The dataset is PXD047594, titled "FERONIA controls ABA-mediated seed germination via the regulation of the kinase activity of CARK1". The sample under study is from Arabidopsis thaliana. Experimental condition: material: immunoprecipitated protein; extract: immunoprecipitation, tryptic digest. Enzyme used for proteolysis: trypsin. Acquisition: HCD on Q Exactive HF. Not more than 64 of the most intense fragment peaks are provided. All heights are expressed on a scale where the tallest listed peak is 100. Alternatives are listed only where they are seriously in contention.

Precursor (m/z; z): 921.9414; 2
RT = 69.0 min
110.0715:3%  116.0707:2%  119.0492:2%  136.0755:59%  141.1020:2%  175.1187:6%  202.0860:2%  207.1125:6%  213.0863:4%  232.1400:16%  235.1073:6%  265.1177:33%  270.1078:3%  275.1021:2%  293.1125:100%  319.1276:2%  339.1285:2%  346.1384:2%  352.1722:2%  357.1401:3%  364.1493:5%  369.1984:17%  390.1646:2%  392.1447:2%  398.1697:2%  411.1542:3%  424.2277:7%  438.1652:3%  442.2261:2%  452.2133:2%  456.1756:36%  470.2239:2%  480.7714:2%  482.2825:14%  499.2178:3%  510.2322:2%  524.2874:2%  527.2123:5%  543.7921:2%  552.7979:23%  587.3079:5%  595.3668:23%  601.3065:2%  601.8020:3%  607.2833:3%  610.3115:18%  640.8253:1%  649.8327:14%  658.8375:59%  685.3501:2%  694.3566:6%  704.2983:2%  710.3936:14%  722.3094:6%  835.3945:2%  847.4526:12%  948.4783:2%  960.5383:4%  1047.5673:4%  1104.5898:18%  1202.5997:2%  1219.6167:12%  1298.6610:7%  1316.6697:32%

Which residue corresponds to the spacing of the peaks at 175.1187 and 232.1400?
The step is 57.0213; glycine (G) has residue mass 57.0215 and matches it.

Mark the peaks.
110.07 -> Imm-H | 136.08 -> Imm-Y | 175.12 -> y1 | 232.14 -> y2 | 265.12 -> a2 | 275.10 -> b2-H2O | 293.11 -> b2 | 352.17 -> y3-NH3 | 369.20 -> y3 | 480.77 -> y8^2 | 482.28 -> y4 | 524.29 -> y9^2 | 543.79 -> y10-H2O^2 | 552.80 -> y10^2 | 595.37 -> y5 | 601.31 -> y11-NH3^2 | 710.39 -> y6 | 847.45 -> y7 | 960.54 -> y8 | 1047.57 -> y9 | 1104.59 -> y10

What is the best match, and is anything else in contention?
YEFANNGSLHDILHGR
How sure: good
Other contenders: YEAFNNGSLHDILHGR, speculative
Two adjacent residues could be the other way round.

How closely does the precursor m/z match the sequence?
Theory gives m/z 921.9477; the error is then -6.9 ppm.

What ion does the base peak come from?
m/z: 293.1125 | Ion: b2 | Description: the first 2 residues (YE), charge 1+

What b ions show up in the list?
b2.